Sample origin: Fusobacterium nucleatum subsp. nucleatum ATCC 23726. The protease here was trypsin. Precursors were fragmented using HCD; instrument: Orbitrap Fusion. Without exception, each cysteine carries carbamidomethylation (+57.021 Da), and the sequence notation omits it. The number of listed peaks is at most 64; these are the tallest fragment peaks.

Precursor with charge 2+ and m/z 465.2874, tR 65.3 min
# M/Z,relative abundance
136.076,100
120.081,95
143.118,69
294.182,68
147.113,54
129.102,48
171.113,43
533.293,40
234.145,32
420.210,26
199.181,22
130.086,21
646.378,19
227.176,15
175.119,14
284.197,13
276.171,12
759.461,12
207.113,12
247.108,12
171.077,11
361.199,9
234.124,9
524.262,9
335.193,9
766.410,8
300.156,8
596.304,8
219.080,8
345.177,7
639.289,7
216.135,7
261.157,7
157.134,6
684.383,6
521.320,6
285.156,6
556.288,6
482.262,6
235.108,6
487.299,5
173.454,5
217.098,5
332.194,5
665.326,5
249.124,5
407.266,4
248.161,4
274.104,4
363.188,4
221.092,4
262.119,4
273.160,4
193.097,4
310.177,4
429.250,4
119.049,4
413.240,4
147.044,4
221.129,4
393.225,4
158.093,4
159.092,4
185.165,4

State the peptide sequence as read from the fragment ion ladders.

Precursor: m/z 465.2874; charge: 2+; neutral mass: 928.560 Da.

y series read C-terminus first; origin at water plus a proton (19.018):
y1 147.113: +128.095 = K
y2 234.145: +87.032 = S
y3 363.188: +129.043 = E
y4 420.210: +57.022 = G
y5 533.293: +113.083 = L/I
y6 646.378: +113.085 = L/I
y7 759.461: +113.083 = L/I
MH+ - last y ion: 170.11 = tentatively A + V, or G + L/I, order unknown

b series | from N-terminus | start H+ (1.007):
b2 171.113: +170.106 = tentatively A + V, or G + L/I, order unknown
b3 284.197: +113.084 = L/I

Together the steps give [gap 170.106]LLLGESK, with each open stretch written as its mass. Any L could be I.

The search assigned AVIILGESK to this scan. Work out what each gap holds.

AV weighs 170.106, for the gap of 170.106.
The peptide's calculated mass is 928.559 Da.

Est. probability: 99%
Assigned peaks: 147.113 y1, 234.145 y2, 363.188 y3, 420.210 y4, 533.293 y5, 646.378 y6, 759.461 y7, 171.113 b2, 284.197 b3, 129.102 y1-H2O, 130.086 y1-NH3, 216.135 y2-H2O, 345.177 y3-H2O, 143.118 a2, 274.104 GES internal, 300.156 LGE internal, 413.240 ILGE internal
Probable co-eluting peptide: YGINFSTK (2+, m/z 465.24): 221.092 b2, 248.161 y2, 335.193 y3, 482.262 y4, 596.304 y5, 766.410 y7